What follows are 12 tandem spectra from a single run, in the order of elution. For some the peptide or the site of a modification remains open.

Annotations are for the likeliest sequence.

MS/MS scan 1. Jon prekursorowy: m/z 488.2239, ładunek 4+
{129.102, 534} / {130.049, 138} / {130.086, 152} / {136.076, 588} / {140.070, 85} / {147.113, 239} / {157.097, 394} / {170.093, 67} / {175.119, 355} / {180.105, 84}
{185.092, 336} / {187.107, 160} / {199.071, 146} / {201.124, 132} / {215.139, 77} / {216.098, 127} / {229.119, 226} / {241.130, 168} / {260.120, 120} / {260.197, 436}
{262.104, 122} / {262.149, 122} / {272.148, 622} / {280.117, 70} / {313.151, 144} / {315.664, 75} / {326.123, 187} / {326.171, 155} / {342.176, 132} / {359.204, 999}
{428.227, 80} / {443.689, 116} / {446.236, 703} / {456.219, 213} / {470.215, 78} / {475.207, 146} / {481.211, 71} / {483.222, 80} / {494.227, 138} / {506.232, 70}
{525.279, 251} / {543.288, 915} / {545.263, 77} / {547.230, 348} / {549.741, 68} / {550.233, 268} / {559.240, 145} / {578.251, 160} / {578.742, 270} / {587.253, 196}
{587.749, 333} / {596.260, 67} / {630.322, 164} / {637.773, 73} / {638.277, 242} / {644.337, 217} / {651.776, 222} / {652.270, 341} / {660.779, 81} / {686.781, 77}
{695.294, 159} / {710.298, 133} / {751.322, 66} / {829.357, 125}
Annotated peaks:
157.097  internal SP-CO
175.119  y1
180.105  y3^2
185.092  internal SP
199.071  b2-NH3
201.124  internal SL
216.098  b2
262.149  y2
272.148  y5^2
315.664  y6^2
342.176  y3-NH3
359.204  y3
428.227  y4-H2O
443.689  b9-NH3^2
446.236  y4
506.232  b5-NH3
525.279  y5-H2O
543.288  y5
559.240  b12-NH3^2
587.253  b13-H2O^2
587.749  b13-NH3^2
596.260  b13^2
630.322  y6
651.776  b14-H2O^2
652.270  b14-NH3^2
660.779  b14^2
695.294  b15-H2O^2
829.357  b8-NH3
ID: QSLGHGQ[+0.9840]HGSGSGQ[+0.9840]SPSPSR (confidence 60%); or Q[+0.9840]SLGHGQHGSGSGQ[+0.9840]SPSPSR (confidence 10%); or Q[+0.9840]SLGHGQ[+0.9840]HGSGSGQSPSPSR (confidence 10%)
The site of the modification is ambiguous.

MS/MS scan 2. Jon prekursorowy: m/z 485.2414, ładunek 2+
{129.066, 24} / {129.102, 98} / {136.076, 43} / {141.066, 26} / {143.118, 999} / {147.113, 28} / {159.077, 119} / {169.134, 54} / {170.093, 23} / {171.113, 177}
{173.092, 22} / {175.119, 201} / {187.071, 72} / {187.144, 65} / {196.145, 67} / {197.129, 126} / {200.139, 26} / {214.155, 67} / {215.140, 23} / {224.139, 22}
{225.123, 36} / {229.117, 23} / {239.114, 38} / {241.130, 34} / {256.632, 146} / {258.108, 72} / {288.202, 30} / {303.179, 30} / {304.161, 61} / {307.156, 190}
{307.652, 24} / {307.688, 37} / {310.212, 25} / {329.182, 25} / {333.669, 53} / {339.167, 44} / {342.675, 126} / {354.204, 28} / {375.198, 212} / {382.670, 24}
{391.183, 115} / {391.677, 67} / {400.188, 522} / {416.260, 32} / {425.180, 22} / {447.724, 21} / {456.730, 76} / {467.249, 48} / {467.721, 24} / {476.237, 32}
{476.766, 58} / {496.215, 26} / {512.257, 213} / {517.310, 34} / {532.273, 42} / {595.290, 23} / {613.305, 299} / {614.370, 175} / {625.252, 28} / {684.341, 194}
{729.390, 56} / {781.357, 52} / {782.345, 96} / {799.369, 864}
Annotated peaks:
143.118  a2
159.077  internal DA-CO
171.113  b2
173.092  internal AT
175.119  y1
187.071  internal DA
229.117  internal LD
239.114  internal TH
256.632  y4^2
304.161  y2
307.156  y5^2
339.167  b4-H2O
342.675  y6^2
375.198  y3
391.183  y7-H2O^2
391.677  y7-NH3^2
400.188  y7^2
425.180  internal DATH
447.724  y8-H2O^2
456.730  y8^2
476.237  prec-H2O^2
512.257  y4
613.305  y5
684.341  y6
781.357  y7-H2O
782.345  y7-NH3
799.369  y7
ID: GLDATHAER (confidence 99%)
Error: +0.7 ppm
Source protein: Alpha-crystallin A chain (CRYAA, P02489)
Protein positions: 149-157
Termini: one end was not made by the enzyme

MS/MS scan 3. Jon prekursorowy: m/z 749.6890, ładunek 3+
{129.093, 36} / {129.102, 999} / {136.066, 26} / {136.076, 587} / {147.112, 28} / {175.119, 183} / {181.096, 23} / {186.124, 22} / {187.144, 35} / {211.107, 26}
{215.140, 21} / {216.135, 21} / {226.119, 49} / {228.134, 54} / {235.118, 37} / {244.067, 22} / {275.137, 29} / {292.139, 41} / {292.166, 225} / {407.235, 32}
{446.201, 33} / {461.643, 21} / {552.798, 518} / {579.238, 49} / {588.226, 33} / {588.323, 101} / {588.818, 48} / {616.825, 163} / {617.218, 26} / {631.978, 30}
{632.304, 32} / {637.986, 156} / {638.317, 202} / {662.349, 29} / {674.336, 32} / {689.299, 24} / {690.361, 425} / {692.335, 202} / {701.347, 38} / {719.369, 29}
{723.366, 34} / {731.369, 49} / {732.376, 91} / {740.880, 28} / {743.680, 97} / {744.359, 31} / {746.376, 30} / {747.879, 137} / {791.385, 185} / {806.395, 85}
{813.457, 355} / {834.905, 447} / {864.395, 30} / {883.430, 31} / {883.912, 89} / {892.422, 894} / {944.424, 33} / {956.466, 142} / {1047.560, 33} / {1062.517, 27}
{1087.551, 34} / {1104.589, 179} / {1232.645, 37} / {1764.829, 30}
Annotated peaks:
136.076  Y immonium
175.119  y1
226.119  internal PQ
228.134  internal QV
292.139  internal PH[+57.0215]
292.166  internal YK
407.235  y7^2
446.201  b4-H2O
552.798  y9^2
579.238  b5
588.323  y10^2
616.825  y11^2
690.361  y12^2
692.335  y18^3
743.680  prec-H2O^3
747.879  y13^2
791.385  y14^2
813.457  y7
834.905  y15^2
883.912  y16-NH3^2
892.422  y16^2
956.466  y17^2
1087.551  y9-NH3
1104.589  y9
1232.645  y11
ID: GDYKDSSDFGAPH[+57.0215]PQVQSVR (confidence 75%)

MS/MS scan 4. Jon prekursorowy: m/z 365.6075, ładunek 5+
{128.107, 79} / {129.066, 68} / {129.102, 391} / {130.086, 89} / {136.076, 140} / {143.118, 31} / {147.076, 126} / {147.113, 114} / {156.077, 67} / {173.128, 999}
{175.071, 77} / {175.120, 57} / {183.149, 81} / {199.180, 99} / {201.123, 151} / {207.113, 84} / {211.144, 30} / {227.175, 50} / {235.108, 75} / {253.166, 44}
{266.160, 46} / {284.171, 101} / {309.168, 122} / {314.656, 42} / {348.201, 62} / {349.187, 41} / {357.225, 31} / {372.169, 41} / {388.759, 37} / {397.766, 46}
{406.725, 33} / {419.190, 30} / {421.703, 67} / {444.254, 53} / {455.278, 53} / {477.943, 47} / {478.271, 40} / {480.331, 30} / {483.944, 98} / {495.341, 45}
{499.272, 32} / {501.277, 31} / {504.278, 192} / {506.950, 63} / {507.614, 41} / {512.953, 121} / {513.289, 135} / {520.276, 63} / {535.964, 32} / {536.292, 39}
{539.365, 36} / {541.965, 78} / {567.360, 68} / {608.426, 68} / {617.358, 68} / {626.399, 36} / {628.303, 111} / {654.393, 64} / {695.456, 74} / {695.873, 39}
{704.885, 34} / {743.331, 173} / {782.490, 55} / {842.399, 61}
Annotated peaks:
129.102  y1-H2O
130.086  y1-NH3
147.076  internal SS-CO
147.113  y1
173.128  a2
175.071  internal SS
183.149  internal PI-CO
201.123  b2
207.113  y3^2
211.144  internal PI
266.160  y2-H2O
284.171  y2
314.656  y5^2
348.201  y15^5
357.225  internal SLR
372.169  y6^2
421.703  y7^2
444.254  internal SSLR
480.331  internal LRPI
483.944  y12^3
495.341  internal RPIK
512.953  y13^3
513.289  y13^3 iso1
541.965  y14^3
628.303  y5
743.331  y6
842.399  y7
ID: SLSSLRPIKVDSQEHK (confidence 99%)
Error: +6.0 ppm
Source protein: Beta-crystallin B2 (CRYBB2, P43320)
Protein positions: 93-108
Termini: one end was not made by the enzyme

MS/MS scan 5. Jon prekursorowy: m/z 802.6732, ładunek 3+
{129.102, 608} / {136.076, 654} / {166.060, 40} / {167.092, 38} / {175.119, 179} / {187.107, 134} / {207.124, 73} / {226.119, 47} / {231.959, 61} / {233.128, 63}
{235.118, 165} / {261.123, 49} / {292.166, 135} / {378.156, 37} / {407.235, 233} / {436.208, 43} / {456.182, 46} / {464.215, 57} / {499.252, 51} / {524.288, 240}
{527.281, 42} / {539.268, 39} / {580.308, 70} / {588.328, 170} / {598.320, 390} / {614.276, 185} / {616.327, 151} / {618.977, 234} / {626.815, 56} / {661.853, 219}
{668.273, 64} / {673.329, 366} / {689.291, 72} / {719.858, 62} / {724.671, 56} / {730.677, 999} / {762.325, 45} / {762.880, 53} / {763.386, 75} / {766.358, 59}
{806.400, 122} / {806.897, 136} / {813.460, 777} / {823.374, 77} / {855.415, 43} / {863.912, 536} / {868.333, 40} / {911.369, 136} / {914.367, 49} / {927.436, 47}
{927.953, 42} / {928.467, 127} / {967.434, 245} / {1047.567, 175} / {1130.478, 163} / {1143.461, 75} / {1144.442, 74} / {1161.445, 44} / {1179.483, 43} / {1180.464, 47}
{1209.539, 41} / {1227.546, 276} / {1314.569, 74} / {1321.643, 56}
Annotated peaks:
136.076  Y immonium
167.092  a1
175.119  y1
378.156  b8^2
436.208  y4
456.182  b10-H2O^2
614.276  y12^2
668.273  b7
766.358  y7
823.374  y8
911.369  b10-H2O
967.434  y10
1130.478  y11
1161.445  b12-H2O
1179.483  b12
1209.539  y12-H2O
1227.546  y12
1314.569  y13
ID: H[+57.0215]GSGSGQSSSYSPYGSGSGWSSSR (confidence 20%); or [+57.0215]-HGSGSGQSSSYSPYGSGSGWSSSR (confidence 15%)
The site of the modification is ambiguous.

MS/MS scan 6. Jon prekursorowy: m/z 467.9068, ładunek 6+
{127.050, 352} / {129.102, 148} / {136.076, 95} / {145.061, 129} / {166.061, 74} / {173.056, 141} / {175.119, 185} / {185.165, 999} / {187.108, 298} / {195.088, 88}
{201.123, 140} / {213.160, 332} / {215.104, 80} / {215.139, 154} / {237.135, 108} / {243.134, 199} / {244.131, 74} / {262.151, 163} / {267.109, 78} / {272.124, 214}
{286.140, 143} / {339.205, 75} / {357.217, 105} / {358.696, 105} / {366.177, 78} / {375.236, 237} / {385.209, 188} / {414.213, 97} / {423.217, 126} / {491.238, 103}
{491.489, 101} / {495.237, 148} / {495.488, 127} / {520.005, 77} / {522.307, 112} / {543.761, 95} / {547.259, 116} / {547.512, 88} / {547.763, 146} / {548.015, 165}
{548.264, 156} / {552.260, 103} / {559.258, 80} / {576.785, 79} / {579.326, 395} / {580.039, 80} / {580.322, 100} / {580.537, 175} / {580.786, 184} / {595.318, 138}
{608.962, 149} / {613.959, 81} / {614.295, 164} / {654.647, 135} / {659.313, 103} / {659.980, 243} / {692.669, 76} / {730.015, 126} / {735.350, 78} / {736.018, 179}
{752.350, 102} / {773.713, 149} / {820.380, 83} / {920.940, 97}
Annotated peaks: none
ID: no reliable match

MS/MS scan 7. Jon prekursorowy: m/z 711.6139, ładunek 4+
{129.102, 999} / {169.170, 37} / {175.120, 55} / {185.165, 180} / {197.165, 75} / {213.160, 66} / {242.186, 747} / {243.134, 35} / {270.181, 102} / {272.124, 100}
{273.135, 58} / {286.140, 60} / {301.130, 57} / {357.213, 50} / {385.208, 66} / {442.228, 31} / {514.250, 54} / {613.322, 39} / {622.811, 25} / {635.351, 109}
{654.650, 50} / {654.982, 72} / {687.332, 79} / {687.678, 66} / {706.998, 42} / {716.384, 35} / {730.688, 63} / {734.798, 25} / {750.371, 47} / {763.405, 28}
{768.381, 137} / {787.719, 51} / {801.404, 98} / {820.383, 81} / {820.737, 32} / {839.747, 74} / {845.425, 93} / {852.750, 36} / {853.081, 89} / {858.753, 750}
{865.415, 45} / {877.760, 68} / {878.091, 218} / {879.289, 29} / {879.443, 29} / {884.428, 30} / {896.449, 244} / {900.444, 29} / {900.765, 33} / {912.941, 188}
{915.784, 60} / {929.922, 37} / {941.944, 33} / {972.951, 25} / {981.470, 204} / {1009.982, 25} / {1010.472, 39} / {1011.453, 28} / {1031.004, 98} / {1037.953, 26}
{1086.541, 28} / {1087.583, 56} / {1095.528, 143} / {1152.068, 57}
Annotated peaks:
175.120  y1
185.165  a2
213.160  b2
242.186  a3
243.134  internal IE
270.181  b3
272.124  internal D[+57.0215]V
385.208  internal D[+57.0215]VI
442.228  b4
514.250  internal D[+57.0215]VIE
622.811  y10^2
654.650  y16^3
654.982  y16^3 iso1
687.332  y11^2
687.678  y17^3
716.384  y6
730.688  y18^3
768.381  y19^3
801.404  y20^3
820.383  y13^2
845.425  y7
858.753  y21^3
877.760  y22^3
884.428  y14^2
912.941  y15^2
972.951  y16-NH3^2
981.470  y16^2
1031.004  y17^2
1095.528  y18^2
1152.068  y19^2
ID: VLGD[+57.0215]VIEVHGKHEERQDEHGFISR (confidence 45%); or [+57.0215]-VLGDVIEVHGKHEERQDEHGFISR (confidence 5%)
The site of the modification is ambiguous.

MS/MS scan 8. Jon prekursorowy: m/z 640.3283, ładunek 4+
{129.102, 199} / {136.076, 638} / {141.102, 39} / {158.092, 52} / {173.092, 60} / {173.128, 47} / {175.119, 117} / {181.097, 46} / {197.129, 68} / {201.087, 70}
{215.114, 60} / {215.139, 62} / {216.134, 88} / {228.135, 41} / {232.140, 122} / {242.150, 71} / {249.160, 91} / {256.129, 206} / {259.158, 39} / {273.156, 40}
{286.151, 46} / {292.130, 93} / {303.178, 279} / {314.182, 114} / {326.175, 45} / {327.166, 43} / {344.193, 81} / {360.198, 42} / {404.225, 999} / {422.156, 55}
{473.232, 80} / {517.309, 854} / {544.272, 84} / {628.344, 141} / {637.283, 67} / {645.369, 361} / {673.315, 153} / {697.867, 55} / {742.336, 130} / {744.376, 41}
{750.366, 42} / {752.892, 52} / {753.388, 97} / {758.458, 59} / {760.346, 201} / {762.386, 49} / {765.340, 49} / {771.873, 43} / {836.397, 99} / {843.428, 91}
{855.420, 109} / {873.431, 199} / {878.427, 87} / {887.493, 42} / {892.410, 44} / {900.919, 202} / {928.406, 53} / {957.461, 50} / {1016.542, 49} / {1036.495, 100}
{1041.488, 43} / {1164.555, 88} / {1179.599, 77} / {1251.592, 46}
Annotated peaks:
136.076  Y immonium
158.092  y1-NH3
173.092  internal TA
175.119  y1
197.129  internal IT-H2O
201.087  internal AE
215.114  y2-NH3
215.139  internal IT
216.134  internal SK
232.140  y2
242.150  internal LQ
256.129  b2-NH3
259.158  y5^2
273.156  b2
286.151  y3-NH3
292.130  internal YQ
303.178  y3
314.182  y6-H2O^2
327.166  b3-NH3
344.193  b3
404.225  y4
422.156  internal YEE
473.232  b4
517.309  y5
544.272  b5
628.344  y6-NH3
645.369  y6
673.315  b6
697.867  y12^2
742.336  b7-H2O
752.892  y13-H2O^2
753.388  y13-NH3^2
758.458  y7
760.346  b7
771.873  b13^2
836.397  b14^2
843.428  y14^2
855.420  b8-H2O
873.431  b8
887.493  y8
892.410  b15-NH3^2
900.919  b15^2
957.461  b16^2
1016.542  y9
1036.495  b9
1164.555  b10
1179.599  y10
1251.592  b11
ID: [+57.0215]-SKAEAESLYQSKYEELQITAGR (confidence 45%); or SK[+57.0215]AEAESLYQSKYEELQITAGR (confidence 25%)
The site of the modification is ambiguous.

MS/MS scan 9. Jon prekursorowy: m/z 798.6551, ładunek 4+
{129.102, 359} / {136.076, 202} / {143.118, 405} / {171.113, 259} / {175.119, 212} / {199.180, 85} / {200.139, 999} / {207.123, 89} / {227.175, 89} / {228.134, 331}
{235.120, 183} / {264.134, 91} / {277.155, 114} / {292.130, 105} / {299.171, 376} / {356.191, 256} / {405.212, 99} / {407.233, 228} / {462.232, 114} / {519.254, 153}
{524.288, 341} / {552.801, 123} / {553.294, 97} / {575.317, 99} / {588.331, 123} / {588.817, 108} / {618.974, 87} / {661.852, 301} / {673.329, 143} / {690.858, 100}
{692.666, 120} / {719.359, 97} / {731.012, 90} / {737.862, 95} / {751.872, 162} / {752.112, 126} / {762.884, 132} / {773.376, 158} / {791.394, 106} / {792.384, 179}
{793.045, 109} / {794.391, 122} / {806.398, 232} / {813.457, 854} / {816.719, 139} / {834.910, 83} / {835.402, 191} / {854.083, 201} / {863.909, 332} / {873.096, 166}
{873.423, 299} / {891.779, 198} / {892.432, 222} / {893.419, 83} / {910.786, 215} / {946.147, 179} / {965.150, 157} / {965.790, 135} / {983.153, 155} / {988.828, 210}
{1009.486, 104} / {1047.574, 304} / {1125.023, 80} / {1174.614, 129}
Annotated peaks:
136.076  Y immonium
143.118  a2
171.113  b2
175.119  y1
199.180  internal LL-CO
200.139  internal QV-CO
207.123  internal PH-CO
227.175  internal LL
228.134  internal QV
235.120  internal PH
264.134  internal QY-CO
277.155  internal YL
292.130  internal QY
299.171  b3
356.191  internal QVQ
405.212  internal LQY
407.233  y7^2
462.232  b4
524.288  y9^2
575.317  b5
618.974  y17^3
661.852  y12^2
673.329  y18^3
719.359  y13^2
762.884  y14^2
792.384  y21^3
794.391  prec-NH3^4
806.398  y15^2
813.457  y7
835.402  y22^3
863.909  y16^2
873.096  y23^3
873.423  y23^3 iso1
910.786  y24^3
965.150  y25^3
1009.486  y18^2
1047.574  y9
1174.614  b10
ID: GLQYLLEK[+57.0215]GDYKDSSDFGAPHPQVQSVR (confidence 40%); or GLQYLLE[+57.0215]KGDYKDSSDFGAPHPQVQSVR (confidence 15%); or GLQYLLEKGD[+57.0215]YKDSSDFGAPHPQVQSVR (confidence 15%)
The site of the modification is ambiguous.

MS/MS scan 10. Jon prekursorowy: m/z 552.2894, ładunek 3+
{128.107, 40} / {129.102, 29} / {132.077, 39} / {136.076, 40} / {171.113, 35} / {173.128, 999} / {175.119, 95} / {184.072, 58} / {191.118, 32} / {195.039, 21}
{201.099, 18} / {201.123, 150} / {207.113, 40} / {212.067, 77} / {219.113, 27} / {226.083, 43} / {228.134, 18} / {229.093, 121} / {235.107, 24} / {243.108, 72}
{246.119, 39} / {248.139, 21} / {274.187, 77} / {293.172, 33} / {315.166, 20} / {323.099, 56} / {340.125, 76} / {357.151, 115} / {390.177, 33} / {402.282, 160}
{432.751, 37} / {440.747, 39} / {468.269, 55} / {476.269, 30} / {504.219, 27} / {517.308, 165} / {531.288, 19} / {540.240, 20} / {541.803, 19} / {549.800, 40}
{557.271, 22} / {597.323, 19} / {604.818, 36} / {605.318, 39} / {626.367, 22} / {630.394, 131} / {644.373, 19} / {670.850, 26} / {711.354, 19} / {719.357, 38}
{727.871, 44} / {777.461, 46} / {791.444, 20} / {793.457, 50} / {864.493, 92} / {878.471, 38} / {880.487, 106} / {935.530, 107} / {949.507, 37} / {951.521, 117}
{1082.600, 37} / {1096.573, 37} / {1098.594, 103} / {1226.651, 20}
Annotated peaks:
175.119  y1
274.187  y2
402.282  y3
432.751  y7^2
468.269  y8^2
517.308  y4
541.803  y9^2
597.323  y10-NH3^2
630.394  y5
777.461  y6
864.493  y7
935.530  y8
1082.600  y9
ID: TLN[+0.9840]N[+0.9840]QFASFIDKVR (confidence 35%); or TLN[+0.9840]NQ[+0.9840]FASFIDKVR (confidence 30%); or TLNN[+0.9840]Q[+0.9840]FASFIDKVR (confidence 25%)
The site of the modification is ambiguous.
Source protein: Keratin, type II cytoskeletal 78 (KRT78, Q8N1N4)
Protein positions: 117-130

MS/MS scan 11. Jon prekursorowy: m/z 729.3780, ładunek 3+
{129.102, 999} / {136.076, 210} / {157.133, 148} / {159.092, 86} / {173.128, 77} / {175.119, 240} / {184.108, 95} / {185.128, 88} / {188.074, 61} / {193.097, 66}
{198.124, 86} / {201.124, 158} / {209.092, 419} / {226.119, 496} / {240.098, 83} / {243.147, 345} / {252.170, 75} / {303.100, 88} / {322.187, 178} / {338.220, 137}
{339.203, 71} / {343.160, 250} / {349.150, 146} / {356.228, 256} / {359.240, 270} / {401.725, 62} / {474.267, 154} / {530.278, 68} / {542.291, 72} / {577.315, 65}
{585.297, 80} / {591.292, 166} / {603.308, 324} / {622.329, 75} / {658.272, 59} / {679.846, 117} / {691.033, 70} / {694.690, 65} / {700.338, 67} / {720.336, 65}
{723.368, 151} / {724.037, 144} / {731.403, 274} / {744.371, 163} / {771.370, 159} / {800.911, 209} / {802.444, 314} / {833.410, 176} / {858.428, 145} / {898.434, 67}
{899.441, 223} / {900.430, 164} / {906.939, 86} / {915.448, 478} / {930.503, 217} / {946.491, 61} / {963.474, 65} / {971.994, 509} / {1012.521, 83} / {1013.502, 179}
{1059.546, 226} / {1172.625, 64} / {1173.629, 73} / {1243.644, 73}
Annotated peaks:
157.133  internal AL-CO
175.119  y1
185.128  internal AL
226.119  b2-NH3
243.147  b2
338.220  b3-H2O
339.203  b3-NH3
343.160  internal LND
356.228  b3
359.240  y3
401.725  y7^2
474.267  y4
530.278  y9^2
585.297  b5
603.308  y5
622.329  y11^2
679.846  y12^2
723.368  prec-NH3^3
731.403  y6
744.371  y13^2
800.911  y14^2
802.444  y7
858.428  y15^2
906.939  y16-NH3^2
915.448  y16^2
930.503  y8
963.474  y17-NH3^2
971.994  y17^2
1013.502  b9
1059.546  y9
1172.625  y10
1173.629  y10 iso1
1243.644  y11
ID: NKLNDLEDALQ[+0.9840]QAKEDLAR as its M+1 isotope (confidence 90%)
Source protein: Keratin, type II cytoskeletal 1 (KRT1, P04264)
Protein positions: 442-460

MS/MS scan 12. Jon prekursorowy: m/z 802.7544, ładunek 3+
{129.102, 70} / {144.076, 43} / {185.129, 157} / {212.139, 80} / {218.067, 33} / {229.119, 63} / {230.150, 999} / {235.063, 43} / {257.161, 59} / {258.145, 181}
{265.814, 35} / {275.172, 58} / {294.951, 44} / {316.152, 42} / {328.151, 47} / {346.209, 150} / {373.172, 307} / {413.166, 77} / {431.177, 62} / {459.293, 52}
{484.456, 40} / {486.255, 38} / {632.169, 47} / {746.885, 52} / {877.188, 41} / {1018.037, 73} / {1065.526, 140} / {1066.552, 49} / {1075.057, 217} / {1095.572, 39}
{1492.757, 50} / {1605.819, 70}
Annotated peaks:
129.102  y1-H2O
185.129  internal IA
229.119  internal LD
230.150  y4^2
257.161  y2-H2O
258.145  b2
275.172  y2
316.152  internal LDS
346.209  y3
373.172  b3
431.177  internal DLDS
459.293  y4
486.255  b4
746.885  y13^2
1065.526  y9
1075.057  y19^2
1492.757  y13
ID: [+57.0215]-SLDLDSIIAEVKAQYEDIAQK (confidence 35%)

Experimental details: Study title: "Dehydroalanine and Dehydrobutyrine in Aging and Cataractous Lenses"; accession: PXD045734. organism=Homo sapiens. The study quantifies dehydroalanine and dehydrobutyrine modifications on human lens proteins as a function of donor age and age-related nuclear cataract. Lenses from donors of different age groups, with or without cataract, were dissected into regions and fractionated by solubility before label-free proteomics. Sample details: material: lens fiber cells; extract: urea-insoluble fraction; lens region: cortex. Enzyme: trypsin. Setup: Q Exactive, HCD.